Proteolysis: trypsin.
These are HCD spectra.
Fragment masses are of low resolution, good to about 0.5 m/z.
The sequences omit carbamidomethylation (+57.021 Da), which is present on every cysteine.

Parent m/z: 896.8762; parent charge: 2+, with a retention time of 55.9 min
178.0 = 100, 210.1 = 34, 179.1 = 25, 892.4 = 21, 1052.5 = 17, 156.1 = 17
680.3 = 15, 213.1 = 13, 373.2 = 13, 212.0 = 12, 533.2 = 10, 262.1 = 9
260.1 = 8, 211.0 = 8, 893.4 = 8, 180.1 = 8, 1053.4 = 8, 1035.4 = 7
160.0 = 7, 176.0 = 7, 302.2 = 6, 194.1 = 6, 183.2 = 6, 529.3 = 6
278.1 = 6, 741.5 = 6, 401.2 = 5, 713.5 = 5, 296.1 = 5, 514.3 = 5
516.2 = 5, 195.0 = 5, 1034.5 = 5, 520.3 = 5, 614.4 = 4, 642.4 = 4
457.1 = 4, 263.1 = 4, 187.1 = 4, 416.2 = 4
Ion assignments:
* 156.1 = y1
* 210.1 = b2-H2O
* 213.1 = y2
* 373.2 = y3
* 516.2 = y4-NH3
* 529.3 = b5
* 533.2 = y4
* 614.4 = a6
* 642.4 = b6
* 680.3 = y5
* 713.5 = a7
* 741.5 = b7
* 892.4 = y7
* 893.4 = y7 isotope
* 1034.5 = y8-H2O
* 1052.5 = y8
* 1053.4 = y8 isotope
Sequences that fit:
#1 KVDADLVCPDFCCGH (firm, 99%)
Mods: only the fixed ones
Formula: C74H113N21O25S3
Mass error: -0.0 ppm
Peptide ends: one end was not made by the enzyme
Order not fixed by the main ion series: K1-D5, P9-D10